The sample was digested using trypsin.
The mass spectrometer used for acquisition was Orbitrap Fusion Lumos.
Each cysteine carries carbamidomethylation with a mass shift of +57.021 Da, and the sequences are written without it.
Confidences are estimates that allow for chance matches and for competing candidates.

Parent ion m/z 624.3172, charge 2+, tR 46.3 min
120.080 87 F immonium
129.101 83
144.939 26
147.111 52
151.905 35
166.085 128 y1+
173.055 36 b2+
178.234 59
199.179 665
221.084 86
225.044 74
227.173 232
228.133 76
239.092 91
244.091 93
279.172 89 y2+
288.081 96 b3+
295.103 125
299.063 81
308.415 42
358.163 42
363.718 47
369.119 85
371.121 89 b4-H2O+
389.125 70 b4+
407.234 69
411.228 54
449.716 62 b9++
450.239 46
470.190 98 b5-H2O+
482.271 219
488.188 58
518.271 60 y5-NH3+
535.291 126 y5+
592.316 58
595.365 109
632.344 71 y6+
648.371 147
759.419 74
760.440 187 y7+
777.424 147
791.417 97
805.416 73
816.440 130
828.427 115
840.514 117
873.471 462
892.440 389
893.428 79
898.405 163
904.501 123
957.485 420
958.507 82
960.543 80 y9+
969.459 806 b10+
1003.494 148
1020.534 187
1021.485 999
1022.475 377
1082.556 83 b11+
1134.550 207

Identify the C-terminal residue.
F = phenylalanine.

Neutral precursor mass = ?
Using (m/z − 1.00728) × 2, the mass is 1246.620 Da.

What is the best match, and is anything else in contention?
  DGDTVKPGQALF [99%]

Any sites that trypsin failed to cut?
Missed sites: 0.

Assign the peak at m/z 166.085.
The ion y1+ gives the peak at m/z 166.085; it corresponds to the last residue (F), charge 1+.